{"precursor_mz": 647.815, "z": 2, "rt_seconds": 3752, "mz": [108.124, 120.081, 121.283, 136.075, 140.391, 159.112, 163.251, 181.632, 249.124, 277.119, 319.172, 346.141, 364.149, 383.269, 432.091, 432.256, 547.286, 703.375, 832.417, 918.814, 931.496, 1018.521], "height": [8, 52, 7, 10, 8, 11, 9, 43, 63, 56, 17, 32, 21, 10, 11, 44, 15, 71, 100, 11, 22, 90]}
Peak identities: y3 +GSR at 319.17 | y4 +I at 432.26 | y5 +D at 547.29 | y7 +GV at 703.38 | y8 +E at 832.42 | y9 +V at 931.50 | y10 +S at 1018.52 | b2 +FE at 277.12 | b3 +S at 364.15 | b3-H2O at 346.14 | a2 at 249.12 | imm. F at 120.08
Assignment: FESVEGVDIGSR [99%]
PTMs: none
Calculated monoisotopic mass: 1293.6201 Da
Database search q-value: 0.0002
Precursor neutral mass: 1293.615 Da

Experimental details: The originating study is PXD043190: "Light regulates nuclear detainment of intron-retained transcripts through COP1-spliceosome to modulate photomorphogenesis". Sample organism: Arabidopsis thaliana. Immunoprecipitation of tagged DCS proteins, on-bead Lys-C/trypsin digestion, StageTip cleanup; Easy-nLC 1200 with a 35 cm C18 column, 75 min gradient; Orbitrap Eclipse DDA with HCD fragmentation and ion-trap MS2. Recorded for this sample: genotype: DCS1 overexpression (YFP tag); treatment: immunoprecipitation bait DCS1 (YFP tag). Peptides were generated by digestion with trypsin. MS2 fragmentation method: HCD.